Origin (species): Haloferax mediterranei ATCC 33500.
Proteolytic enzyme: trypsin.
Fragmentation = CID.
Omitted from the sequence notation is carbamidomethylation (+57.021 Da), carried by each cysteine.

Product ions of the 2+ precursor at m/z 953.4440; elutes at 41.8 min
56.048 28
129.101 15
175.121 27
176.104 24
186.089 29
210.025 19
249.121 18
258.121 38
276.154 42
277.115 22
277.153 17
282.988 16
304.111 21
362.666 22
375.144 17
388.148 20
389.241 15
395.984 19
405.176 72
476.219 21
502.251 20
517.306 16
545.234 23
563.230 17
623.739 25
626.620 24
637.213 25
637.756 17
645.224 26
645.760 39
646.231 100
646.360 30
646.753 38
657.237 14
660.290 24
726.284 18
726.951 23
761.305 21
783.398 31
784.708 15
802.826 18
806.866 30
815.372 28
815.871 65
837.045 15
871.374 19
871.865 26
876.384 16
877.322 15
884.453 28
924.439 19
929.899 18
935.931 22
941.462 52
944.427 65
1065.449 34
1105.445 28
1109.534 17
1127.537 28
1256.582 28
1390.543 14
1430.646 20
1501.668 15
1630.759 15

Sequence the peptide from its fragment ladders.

The precursor has m/z 953.4440 and charge 2+, which gives a neutral mass of 1904.873 Da.

From a start of water plus a proton (19.018), the y ions read from the C-terminal end:
y2 276.154: +257.136 = possibly A + W, or E + K, or R + T (order not shown)
y3 389.241: +113.087 = L/I
y4 517.306: +128.065 = Q
y6 783.398: +266.092 = possibly E + H (order not shown)
y7 884.453: +101.055 = T
y8 941.462: +57.009 = G
y9 1127.537: +186.075 = W
y10 1256.582: +129.045 = E
y12 1430.646: +174.064 = maybe S + S
y13 1501.668: +71.022 = A
Whole peptide (MH+) minus the last y ion: 404.21 = unidentified residues

In the b series, reading runs from the N-terminus and begins at a proton (1.007):
b2 277.115: +276.108 = possibly E + F (order not shown)
b3 405.176: +128.061 = Q
b4 476.219: +71.043 = A

These steps get as far as <gap 276.108>QA<gap 174.064>EWGT<gap 266.092>QL<gap 257.136>, leaving the gaps open. Mass does not tell L from I, so L stands for either.

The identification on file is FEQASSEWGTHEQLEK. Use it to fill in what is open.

FE accounts for the 276.108 gap (calc. 276.111).
SS accounts for the 174.064 gap (calc. 174.064).
HE accounts for the 266.092 gap (calc. 266.102).
EK accounts for the 257.136 gap (calc. 257.138).
Total: 1904.854 Da calculated, 1904.873 Da from the precursor.

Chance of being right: 90%
Matched peaks: 276.154 = y2, 389.241 = y3, 517.306 = y4, 783.398 = y6, 884.453 = y7, 941.462 = y8, 1127.537 = y9, 1256.582 = y10, 1430.646 = y12, 1501.668 = y13, 815.372 = y14²⁺, 277.115 = b2, 405.176 = b3, 476.219 = b4, 815.871 = b14²⁺, 129.101 = y1-H2O, 924.439 = y8-NH3, 1109.534 = y9-H2O, 388.148 = b3-NH3, 545.234 = b5-H2O, 761.305 = b7-H2O, 1105.445 = b10-H2O, 806.866 = b14-H2O²⁺, 871.374 = b15-H2O²⁺, 871.865 = b15-NH3²⁺, 249.121 = a2, 944.427 = parent-H2O²⁺, 304.111 = SSE internal